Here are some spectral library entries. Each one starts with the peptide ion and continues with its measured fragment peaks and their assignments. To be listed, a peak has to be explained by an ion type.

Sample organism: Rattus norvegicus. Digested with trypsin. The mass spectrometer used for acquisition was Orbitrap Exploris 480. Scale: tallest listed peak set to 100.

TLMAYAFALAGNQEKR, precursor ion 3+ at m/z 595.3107
m/z:120.081, I:53, ion:immonium F
m/z:136.076, I:72, ion:immonium Y
m/z:175.119, I:37, ion:y1
m/z:187.144, I:100, ion:a2
m/z:215.139, I:44, ion:b2
m/z:306.146, I:8, ion:internal-AYA
m/z:366.149, I:7, ion:internal-MAY
m/z:731.379, I:21, ion:y6
m/z:802.416, I:32, ion:y7
m/z:915.500, I:23, ion:y8
m/z:986.536, I:22, ion:y9
m/z:1133.610, I:18, ion:y10
m/z:1204.649, I:8, ion:y11
Assignment confidence: 99%

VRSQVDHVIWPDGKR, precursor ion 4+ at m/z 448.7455
m/z:120.081, I:35, ion:b2-NH3^2
m/z:159.092, I:100, ion:y4^3
m/z:175.119, I:47, ion:y1
m/z:360.235, I:64, ion:y3
m/z:475.261, I:17, ion:y4
m/z:572.315, I:37, ion:y5
m/z:685.362, I:25, ion:b6
m/z:794.428, I:22, ion:a7
m/z:822.421, I:67, ion:b7
m/z:893.497, I:12, ion:a8
m/z:921.490, I:31, ion:b8
m/z:1034.572, I:11, ion:b9
Assignment confidence: 99%

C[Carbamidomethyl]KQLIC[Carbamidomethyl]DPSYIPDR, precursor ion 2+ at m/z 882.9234
m/z:133.043, I:11, ion:a1
m/z:175.119, I:27, ion:y1
m/z:183.149, I:4, ion:internal-IP-CO
m/z:211.144, I:3, ion:internal-IP
m/z:214.154, I:3, ion:internal-QL-CO
m/z:242.150, I:5, ion:internal-QL
m/z:289.133, I:25, ion:b2
m/z:355.234, I:4, ion:internal-QLI
m/z:387.199, I:28, ion:y3
m/z:417.191, I:24, ion:b3
m/z:500.283, I:6, ion:y4
m/z:502.280, I:3, ion:a4
m/z:530.276, I:15, ion:b4
m/z:615.363, I:3, ion:a5
m/z:643.359, I:8, ion:b5
m/z:663.343, I:2, ion:y5
m/z:847.430, I:100, ion:y7
m/z:873.919, I:2, ion:p-H2O^2
m/z:874.409, I:7, ion:p-NH3^2
m/z:918.416, I:8, ion:b7
m/z:962.456, I:9, ion:y8
m/z:1122.487, I:34, ion:y9
m/z:1235.572, I:27, ion:y10
m/z:1348.655, I:23, ion:y11
m/z:1378.645, I:3, ion:b11
m/z:1476.715, I:17, ion:y12
Assignment confidence: 99%

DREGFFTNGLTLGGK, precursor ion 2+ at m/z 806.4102
m/z:120.081, I:23, ion:immonium F
m/z:129.102, I:100, ion:y1-H2O
m/z:147.113, I:43, ion:y1
m/z:187.144, I:7, ion:internal-LT-CO
m/z:204.134, I:42, ion:y2
m/z:215.139, I:7, ion:internal-LT
m/z:228.134, I:9, ion:internal-LGG
m/z:255.109, I:8, ion:b2-NH3
m/z:261.156, I:93, ion:y3
m/z:374.240, I:43, ion:y4
m/z:401.178, I:5, ion:b3
m/z:475.287, I:35, ion:y5
m/z:512.728, I:17, ion:b9^2
m/z:605.266, I:12, ion:b5
m/z:610.788, I:6, ion:b11-H2O^2
m/z:611.284, I:7, ion:b11-NH3^2
m/z:619.793, I:10, ion:b11^2
m/z:645.391, I:9, ion:y7
m/z:724.337, I:7, ion:a6
m/z:740.384, I:5, ion:y14-NH3^2
m/z:748.897, I:26, ion:y14^2
m/z:752.336, I:16, ion:b6
m/z:759.443, I:7, ion:y8
m/z:797.405, I:18, ion:p-H2O^2
m/z:797.899, I:23, ion:p-NH3^2
m/z:853.380, I:11, ion:b7
m/z:860.486, I:8, ion:y9
m/z:967.426, I:14, ion:b8
m/z:1007.557, I:8, ion:y10
m/z:1024.447, I:36, ion:b9
m/z:1109.539, I:29, ion:a10
m/z:1137.532, I:27, ion:b10
m/z:1210.585, I:18, ion:a11
m/z:1238.580, I:34, ion:b11
m/z:1323.668, I:28, ion:y13-NH3
m/z:1351.667, I:23, ion:b12
m/z:1380.682, I:7, ion:a13
m/z:1408.684, I:21, ion:b13
m/z:1437.709, I:6, ion:a14
m/z:1465.711, I:17, ion:b14
Assignment confidence: 99%